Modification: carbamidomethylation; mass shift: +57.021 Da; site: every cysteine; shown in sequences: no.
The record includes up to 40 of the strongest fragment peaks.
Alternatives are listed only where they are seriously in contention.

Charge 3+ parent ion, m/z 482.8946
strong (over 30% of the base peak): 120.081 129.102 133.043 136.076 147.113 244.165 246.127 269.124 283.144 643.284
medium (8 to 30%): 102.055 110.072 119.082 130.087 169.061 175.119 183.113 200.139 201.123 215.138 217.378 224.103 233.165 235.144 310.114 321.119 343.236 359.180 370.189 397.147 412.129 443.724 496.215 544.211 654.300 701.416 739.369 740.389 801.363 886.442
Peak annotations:
147.113  y1 +K
244.165  y2 +P
343.236  y3 +V
739.369  y7
370.189  y7++
886.442  y8 +F
443.724  y8++
129.102  y1-H2O
130.087  y1-NH3
169.061  b2-H2O
102.055  a1
310.114  internal GHD
397.147  internal SGHD
110.072  imm. H
120.081  imm. F
133.043  imm. C(cam)
Peptide candidates: {"EGTCIFSGHDVPK": 0.90}
Elemental formula: C62H95N17O21S
Monoisotopic mass: 1445.6609 Da
Explained intensity: 48%
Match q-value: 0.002
Species: Anncaliia algerae
Neutral mass: 1445.662 Da

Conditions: Sample species: Anncaliia algerae. Recorded for this sample: material: purified polar tubes from germinated spores; extract: 2.5% SDS extract. enzyme=trypsin. Spectra were recorded on Q Exactive HF using HCD fragmentation.